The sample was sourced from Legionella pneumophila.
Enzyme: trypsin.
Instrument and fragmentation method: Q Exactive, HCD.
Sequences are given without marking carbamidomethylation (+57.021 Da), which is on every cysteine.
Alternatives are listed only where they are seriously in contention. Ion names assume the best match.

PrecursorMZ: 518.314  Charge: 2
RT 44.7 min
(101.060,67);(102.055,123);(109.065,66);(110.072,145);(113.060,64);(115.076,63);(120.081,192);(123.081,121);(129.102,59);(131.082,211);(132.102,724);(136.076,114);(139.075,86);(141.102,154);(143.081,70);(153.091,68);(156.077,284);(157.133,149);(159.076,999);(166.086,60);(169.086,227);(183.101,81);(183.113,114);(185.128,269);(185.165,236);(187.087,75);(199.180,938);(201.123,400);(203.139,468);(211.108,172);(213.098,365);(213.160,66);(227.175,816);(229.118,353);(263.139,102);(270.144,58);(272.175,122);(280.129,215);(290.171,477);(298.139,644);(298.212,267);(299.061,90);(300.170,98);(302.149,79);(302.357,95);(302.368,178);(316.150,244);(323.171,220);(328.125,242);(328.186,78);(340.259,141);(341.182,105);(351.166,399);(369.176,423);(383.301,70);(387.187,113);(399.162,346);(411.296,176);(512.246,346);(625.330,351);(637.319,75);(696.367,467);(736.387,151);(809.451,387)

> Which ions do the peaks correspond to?
- 110.072: imm H
- 156.077: y1
- 199.180: a2
- 213.098: y2
- 227.175: b2
- 298.212: internal-LIA
- 328.125: y3
- 340.259: b3
- 383.301: a4
- 399.162: y4
- 411.296: b4
- 512.246: y5
- 625.330: y6
- 696.367: y7
- 809.451: y8

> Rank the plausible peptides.
LLIALLADGH (confidence 0.99)

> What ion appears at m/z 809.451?
m/z 809.451 is y8: the last 8 residues (IALLADGH), charge 1+.

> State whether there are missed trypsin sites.
None present.